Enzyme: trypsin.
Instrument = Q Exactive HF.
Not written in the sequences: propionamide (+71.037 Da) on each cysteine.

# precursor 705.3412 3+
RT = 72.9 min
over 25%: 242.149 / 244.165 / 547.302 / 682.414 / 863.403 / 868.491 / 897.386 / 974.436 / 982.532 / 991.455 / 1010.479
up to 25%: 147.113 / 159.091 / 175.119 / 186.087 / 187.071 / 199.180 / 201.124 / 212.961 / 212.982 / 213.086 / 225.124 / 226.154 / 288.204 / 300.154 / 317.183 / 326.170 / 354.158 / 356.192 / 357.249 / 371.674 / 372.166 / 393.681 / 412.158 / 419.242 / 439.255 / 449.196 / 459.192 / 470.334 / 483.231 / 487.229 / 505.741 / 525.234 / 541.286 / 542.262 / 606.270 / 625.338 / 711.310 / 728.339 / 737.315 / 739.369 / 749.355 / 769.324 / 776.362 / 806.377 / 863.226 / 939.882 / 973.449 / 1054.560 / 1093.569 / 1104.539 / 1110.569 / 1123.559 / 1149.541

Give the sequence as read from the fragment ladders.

The precursor appears at m/z 705.3412 with charge 3+; its neutral mass is 2113.002 Da.

Starting from water plus a proton (19.018), the y series reads from the C-terminus:
y1 175.119: +156.101 = R
y2 288.204: +113.085 = L/I
y3 419.242: +131.038 = M
y4 547.302: +128.060 = Q
y6 749.355: +202.053 = a gap consistent with D + S
y7 806.377: +57.022 = G
y8 863.403: +57.026 = G
y9 991.455: +128.052 = Q
y10 1104.539: +113.084 = L/I
From the last y ion up to MH+: 1009.47 = residues not identified by this step

b series, reading in from the N-terminus, initial value a proton (1.007):
b(n) 372.166: +371.159 = residues not identified by this step
b(n) 459.192: +87.026 = S
b(n) 606.270: +147.078 = F
b(n) 769.324: +163.054 = Y
b(n) 897.386: +128.062 = Q
b(n) 1010.479: +113.093 = L/I
b(n) 1123.559: +113.080 = L/I

Putting the steps together: [gap 371.159]SFYQLLQGG[gap 202.053]QMLR. This is not a full sequence. L = Leu or Ile.

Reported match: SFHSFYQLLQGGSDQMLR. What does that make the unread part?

Gap 371.159 -> SFH (371.159)
Gap 202.053 -> SD (202.059)
Its calculated mass is 2113.005 Da, and the precursor gives 2113.002.

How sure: 99%
Matched peaks: 863.403 is y8 | 991.455 is y9 | 897.386 is b7 | 1010.479 is b8 | 242.149 is internal QL | 974.436 is y9-NH3 | 547.302 is y4 | 806.377 is y7 | 175.119 is y1 | 1104.539 is y10 | 487.229 is y9-H2O 2+ | 769.324 is b6 | 505.741 is b8 2+ | 973.449 is y9-H2O | 449.196 is b7 2+ | 372.166 is b3 | 606.270 is b5 | 288.204 is y2 | 419.242 is y3 | 749.355 is y6 | 459.192 is b4 | 356.192 is internal LQGG | 1123.559 is b9 | 354.158 is b3-H2O | 186.087 is internal QG
Probably mixed in: GELQNWPDLLPK [z=2] - 147.113 is y1 | 187.071 is b2 | 244.165 is y2 | 300.154 is b3 | 357.249 is y3 | 470.334 is y4 | 682.414 is y6 | 728.339 is b6 | 868.491 is y7 | 982.532 is y8